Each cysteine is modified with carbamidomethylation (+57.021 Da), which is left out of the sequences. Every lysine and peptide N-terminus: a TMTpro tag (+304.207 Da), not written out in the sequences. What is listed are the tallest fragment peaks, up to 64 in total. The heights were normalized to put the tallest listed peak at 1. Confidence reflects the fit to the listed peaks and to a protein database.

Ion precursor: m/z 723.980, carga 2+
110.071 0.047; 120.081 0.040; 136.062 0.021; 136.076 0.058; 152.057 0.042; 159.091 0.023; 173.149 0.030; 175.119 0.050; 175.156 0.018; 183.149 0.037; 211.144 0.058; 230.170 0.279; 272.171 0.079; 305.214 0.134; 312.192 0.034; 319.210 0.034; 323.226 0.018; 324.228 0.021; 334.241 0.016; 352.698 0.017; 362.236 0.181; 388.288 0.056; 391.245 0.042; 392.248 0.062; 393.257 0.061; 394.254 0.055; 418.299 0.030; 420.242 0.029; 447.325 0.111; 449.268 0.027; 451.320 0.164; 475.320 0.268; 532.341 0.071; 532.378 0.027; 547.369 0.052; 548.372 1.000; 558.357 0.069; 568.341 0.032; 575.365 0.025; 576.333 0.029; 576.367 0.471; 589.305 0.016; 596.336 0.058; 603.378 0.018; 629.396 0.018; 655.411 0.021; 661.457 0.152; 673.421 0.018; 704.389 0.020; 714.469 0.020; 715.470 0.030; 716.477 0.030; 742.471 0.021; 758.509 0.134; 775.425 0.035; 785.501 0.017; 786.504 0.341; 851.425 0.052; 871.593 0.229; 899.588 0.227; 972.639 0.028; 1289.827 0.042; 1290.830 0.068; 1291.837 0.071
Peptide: GLTPLLPK
Estimated probability: 0.99
Modifications: only the fixed ones
Calculated monoisotopic mass: 1445.9467 Da
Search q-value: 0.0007
Order not shown by the fragments: none
Peak assignments:
183.149  PL-CO internal
211.144  PL internal
305.214  intact tag
312.192  LTP internal
324.228  PLL internal
334.241  a1
362.236  b1
447.325  a2
451.320  y1
475.320  b2
548.372  y2
558.357  b3-H2O
576.367  b3
655.411  b4-H2O
661.457  y3
673.421  b4
715.470  p-NH3²⁺
758.509  a5
786.504  b5
871.593  y5
899.588  b6
972.639  y6

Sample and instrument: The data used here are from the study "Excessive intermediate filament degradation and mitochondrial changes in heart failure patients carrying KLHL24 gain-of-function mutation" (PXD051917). This sample is of Homo sapiens origin. enzyme=trypsin. Recorded with HCD fragmentation (instrument: Orbitrap Exploris 480).